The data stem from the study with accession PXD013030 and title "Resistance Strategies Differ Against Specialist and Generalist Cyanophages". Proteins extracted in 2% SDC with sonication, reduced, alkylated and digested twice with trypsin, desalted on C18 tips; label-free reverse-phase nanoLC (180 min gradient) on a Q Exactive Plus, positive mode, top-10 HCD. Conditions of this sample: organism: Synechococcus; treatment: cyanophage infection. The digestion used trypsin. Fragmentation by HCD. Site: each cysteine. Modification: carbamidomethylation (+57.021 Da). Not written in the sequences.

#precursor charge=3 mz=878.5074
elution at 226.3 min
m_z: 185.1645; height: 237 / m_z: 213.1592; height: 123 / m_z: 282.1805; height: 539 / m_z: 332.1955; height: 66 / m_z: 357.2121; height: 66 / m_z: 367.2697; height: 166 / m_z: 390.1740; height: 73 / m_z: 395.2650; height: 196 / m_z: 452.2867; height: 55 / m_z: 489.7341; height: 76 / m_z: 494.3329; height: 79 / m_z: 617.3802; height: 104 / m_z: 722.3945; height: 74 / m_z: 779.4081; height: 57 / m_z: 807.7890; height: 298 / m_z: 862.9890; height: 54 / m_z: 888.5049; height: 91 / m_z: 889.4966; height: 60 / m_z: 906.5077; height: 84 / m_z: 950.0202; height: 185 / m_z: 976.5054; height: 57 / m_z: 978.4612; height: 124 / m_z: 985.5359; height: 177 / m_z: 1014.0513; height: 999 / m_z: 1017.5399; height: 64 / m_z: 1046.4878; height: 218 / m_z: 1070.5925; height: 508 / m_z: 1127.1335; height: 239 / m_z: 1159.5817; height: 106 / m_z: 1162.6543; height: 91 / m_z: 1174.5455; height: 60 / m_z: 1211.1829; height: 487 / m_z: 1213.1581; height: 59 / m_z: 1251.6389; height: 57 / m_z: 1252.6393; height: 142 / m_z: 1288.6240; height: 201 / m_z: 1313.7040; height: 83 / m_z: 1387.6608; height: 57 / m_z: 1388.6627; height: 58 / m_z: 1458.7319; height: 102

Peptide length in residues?
Peptide length = 25 residues.

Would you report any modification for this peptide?
Modifications to report: none.

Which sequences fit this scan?
IVPALIGASSLRPEVIEGVDLMVVR
Confidence: 99%

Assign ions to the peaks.
185.1645 a2 | 213.1592 b2 | 282.1805 int. PAL | 395.2650 int. PALI | 452.2867 int. PALIG | 494.3329 b5 | 617.3802 y5 | 807.7890 y23+++ | 862.9890 y15++ | 888.5049 y8 | 906.5077 y16++ | 950.0202 y17++ | 985.5359 y18++ | 1014.0513 y19++ | 1017.5399 y9 | 1070.5925 y20++ | 1127.1335 y21++ | 1162.6543 y22++ | 1211.1829 y23++